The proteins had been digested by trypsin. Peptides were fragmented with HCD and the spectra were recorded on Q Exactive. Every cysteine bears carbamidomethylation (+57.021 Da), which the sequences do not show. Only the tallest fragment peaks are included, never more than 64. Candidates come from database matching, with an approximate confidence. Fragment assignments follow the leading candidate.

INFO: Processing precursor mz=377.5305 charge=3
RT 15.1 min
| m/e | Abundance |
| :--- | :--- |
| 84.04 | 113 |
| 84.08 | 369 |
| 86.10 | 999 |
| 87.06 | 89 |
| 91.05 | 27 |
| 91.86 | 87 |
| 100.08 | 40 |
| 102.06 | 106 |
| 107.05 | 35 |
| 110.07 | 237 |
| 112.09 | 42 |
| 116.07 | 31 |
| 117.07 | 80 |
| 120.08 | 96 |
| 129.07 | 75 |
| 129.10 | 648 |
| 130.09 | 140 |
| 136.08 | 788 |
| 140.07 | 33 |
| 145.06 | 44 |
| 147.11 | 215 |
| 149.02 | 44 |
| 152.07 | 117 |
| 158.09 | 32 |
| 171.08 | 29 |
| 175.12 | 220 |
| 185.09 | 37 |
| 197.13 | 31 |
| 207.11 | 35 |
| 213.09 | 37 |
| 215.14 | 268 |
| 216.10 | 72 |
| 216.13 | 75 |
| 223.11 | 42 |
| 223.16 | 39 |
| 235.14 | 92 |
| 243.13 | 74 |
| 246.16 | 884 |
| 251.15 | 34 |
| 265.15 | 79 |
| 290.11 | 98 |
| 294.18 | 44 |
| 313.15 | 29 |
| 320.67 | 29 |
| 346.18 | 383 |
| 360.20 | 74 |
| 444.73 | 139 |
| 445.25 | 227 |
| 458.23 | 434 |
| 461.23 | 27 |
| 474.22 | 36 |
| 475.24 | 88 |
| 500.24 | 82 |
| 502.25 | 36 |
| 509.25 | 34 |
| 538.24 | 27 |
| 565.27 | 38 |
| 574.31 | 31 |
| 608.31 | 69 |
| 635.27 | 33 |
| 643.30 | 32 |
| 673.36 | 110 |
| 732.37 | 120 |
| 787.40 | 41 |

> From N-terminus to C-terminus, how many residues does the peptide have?
The peptide has 10 residues.

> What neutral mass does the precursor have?
With 1.00728 as the proton mass, (m/z − 1.00728) × 3 = 1129.570 Da.

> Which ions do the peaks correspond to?
175.12	y1 +R
246.16	y2 +A
458.23	y4 +PD
787.40	y7 +NSK
444.73	y8 2+ +T
509.25	y9 2+ +E
243.13	b2 +LE
673.36	b6
158.09	y1-NH3
500.24	y9-H2O 2+
215.14	a2
84.04	immonium E-H2O
84.08	immonium K-NH3
86.10	immonium L/I
87.06	immonium N
102.06	immonium E
112.09	immonium R-NH3

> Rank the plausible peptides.
LETNSKPDAR
ID confidence: 99%

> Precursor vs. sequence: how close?
The m/z calculates to 377.5315, so the error is -2.7 ppm.

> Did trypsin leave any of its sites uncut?
Zero missed sites.

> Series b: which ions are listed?
b2 and b6.

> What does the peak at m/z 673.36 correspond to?
m/z 673.36 represents b6, namely the first 6 residues (LETNSK), charge 1+.